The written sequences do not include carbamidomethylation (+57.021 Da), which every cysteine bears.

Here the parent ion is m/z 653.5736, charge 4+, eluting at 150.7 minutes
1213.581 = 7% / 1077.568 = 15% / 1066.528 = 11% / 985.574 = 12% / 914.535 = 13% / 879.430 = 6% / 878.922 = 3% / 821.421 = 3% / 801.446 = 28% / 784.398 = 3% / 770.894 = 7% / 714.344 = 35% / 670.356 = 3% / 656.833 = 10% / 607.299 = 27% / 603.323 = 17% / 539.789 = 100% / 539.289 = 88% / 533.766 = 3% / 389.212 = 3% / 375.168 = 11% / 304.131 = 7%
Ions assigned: 603.323 = y5, 1066.528 = y9, 533.766 = y9++, 1213.581 = y10, 607.299 = y10++, 656.833 = y11++, 714.344 = y12++, 770.894 = y13++, 821.421 = y14++, 878.922 = y15++, 670.356 = b8, 784.398 = b9, 879.430 = y15++ isotope
Candidate sequences:
  GKGDIAGANADTLDVFGDYKSNLNR (confidence 0.90)
Error: -0.8 ppm | Share of listed intensity explained: 32% | Bond coverage: 10 of 24 | From protein: LPS-assembly protein LptD (lptD, A0A140FVZ0) | Location: 589-613 | Order taken from the database: G1-A8, G17-K20, S21-R25

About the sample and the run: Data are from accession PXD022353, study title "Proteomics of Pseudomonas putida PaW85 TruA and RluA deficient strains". The biological source of the sample is Pseudomonas putida KT2440. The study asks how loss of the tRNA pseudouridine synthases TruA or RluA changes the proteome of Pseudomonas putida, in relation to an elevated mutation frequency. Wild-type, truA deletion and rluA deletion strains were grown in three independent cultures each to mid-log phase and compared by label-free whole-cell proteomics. The sample: strain: PaW85 (KT2440 isogenic); material: whole cells; genotype: wild type; medium: M9 glucose + casamino acids; time: mid-log phase. Enzyme: trypsin. Mass spectrometer: LTQ Orbitrap XL.